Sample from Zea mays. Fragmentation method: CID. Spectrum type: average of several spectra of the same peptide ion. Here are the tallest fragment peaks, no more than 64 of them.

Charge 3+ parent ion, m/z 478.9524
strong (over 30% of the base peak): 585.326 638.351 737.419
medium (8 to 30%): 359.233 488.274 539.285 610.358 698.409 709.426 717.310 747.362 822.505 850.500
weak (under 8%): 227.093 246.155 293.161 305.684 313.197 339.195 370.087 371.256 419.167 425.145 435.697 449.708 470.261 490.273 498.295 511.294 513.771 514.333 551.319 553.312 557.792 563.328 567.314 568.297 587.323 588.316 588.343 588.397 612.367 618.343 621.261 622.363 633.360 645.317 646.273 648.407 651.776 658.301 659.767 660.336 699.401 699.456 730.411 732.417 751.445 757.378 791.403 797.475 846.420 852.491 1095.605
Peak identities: 246.16: y2; 313.20: b3; 359.23: y3; 470.26: y4-H2O; 488.27: y4; 511.29: a5; 539.29: b5; 553.31: y10-NH3++; 567.31: y5-H2O; 568.30: y5-NH3; 585.33: y5; 610.36: a6; 638.35: b6; 698.41: y6; 699.40: y6 iso1; 709.43: a7; 737.42: b7; 797.48: y7; 822.51: a8; 850.50: b8
Putative peptide: VGRPEVVIPELAR
Reliability: firm
Also possible: none found
Modifications: none; Matched intensity: 67%; Backbone bonds with an ion: 8 of 12